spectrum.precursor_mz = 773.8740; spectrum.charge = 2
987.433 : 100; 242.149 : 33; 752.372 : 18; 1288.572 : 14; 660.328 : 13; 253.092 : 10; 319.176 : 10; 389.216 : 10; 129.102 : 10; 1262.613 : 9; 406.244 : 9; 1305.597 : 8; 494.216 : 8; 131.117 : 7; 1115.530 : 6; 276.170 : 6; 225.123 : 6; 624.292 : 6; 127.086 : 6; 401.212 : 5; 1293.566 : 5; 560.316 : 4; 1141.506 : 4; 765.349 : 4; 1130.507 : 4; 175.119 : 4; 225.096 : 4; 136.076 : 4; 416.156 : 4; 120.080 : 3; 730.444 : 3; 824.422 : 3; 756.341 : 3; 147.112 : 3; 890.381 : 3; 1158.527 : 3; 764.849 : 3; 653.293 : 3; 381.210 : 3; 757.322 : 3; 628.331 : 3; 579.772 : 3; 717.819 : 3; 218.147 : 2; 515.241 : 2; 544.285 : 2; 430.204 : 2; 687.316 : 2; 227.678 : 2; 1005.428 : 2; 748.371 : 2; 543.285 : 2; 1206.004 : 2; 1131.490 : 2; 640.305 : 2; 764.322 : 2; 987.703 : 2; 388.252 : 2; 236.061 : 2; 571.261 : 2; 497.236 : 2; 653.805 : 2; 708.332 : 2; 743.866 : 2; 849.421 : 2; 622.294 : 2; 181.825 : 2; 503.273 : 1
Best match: IQFK[Carbamyl]PDDGTTPER (strong)
Modified residues: carbamylation on K4 | Calculated monoisotopic mass: 1545.7423 Da | Mass error: -5.7 ppm | Intensity explained: 57% | Taxon: Homo sapiens | Stretches of unproven order: I1-Q2, G8-T10
Fragment ions: 120.080: F immonium, 175.119: y1, 225.123: b2-NH3, 242.149: b2, 319.176: internal FK[Carbamyl], 389.216: b3, 401.212: y3, 494.216: y9++, 543.285: b4-NH3, 544.285: internal QFK[Carbamyl]P, 560.316: b4, 571.261: y10-NH3++, 579.772: y10++, 622.294: b11++, 660.328: y6, 708.332: y12-H2O++, 890.381: y8, 987.433: y9, 1141.506: y10-NH3, 1158.527: y10, 1288.572: y11-NH3, 1305.597: y11

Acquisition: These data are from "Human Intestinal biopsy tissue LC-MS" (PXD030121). Sample species: Homo sapiens. Biopsy ground in liquid nitrogen, TCA/acetone precipitation, urea solubilisation, reduction/alkylation, trypsin digestion; EASY-nLC 1200 nanoflow LC, Orbitrap Exploris 480, label-free. Recorded for this sample: material: colon biopsy tissue; clinical group: severe ulcerative colitis; treatment: none (no infliximab history). Proteins were subjected to digestion with trypsin. MS instrument: Orbitrap Exploris 480 | fragmentation: HCD.